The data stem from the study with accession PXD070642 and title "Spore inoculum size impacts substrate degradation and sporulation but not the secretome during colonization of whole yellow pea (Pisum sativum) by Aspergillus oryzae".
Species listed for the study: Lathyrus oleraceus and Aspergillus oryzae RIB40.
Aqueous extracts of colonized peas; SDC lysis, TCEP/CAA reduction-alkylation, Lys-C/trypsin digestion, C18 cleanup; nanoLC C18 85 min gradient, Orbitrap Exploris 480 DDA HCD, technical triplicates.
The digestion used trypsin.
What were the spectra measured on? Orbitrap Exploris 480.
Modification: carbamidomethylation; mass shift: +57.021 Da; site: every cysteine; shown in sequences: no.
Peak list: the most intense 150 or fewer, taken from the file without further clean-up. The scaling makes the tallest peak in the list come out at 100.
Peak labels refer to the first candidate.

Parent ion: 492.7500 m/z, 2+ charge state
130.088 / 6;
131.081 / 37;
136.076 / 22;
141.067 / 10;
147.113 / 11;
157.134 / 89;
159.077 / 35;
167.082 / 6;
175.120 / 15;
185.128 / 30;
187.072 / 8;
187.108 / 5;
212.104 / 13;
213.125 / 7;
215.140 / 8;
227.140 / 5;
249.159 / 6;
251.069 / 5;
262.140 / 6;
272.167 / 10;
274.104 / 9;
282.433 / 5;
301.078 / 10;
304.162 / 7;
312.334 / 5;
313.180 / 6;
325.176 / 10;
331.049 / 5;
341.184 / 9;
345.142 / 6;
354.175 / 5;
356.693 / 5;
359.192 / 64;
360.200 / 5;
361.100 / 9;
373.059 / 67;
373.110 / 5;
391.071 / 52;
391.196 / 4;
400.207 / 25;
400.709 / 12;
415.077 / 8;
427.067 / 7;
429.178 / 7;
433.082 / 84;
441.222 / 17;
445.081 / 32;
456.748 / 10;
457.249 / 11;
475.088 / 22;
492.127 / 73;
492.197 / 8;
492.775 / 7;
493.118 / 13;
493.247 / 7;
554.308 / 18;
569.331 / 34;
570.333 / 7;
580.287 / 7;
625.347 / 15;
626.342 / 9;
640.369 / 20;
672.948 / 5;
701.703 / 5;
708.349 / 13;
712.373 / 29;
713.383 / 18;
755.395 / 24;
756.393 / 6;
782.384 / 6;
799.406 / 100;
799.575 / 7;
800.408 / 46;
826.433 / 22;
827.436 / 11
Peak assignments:
- y1 +K, 147.113
- y2 +D, 262.140
- y3 +P, 359.192
- y5 +PL, 569.331
- y6 +A, 640.369
- y7 +D, 755.395
- y8 +A, 826.433
- b2 +AS, 159.077
- b4 +AD, 345.142
- y1-NH3, 130.088
- y3-H2O, 341.184
- b2-H2O, 141.067
- b3-H2O, 212.104
- a2, 131.081
- int SAD, 274.104
- y5 13C, 570.333
- y7 13C, 756.393
- y8 13C, 827.436
Sequences that fit: {"ASADAPLPDK": "99%"}
Modifications: none
Chemical formula: C42H69N11O16
Error: -7.0 ppm
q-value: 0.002
Protein: DNA, SC005 (AO090005000386, Q2USK9)
Location: 31-40
Species: Aspergillus oryzae
Observed mass: 983.485 Da
Residues the ladder does not order: A1-S2, P6-L7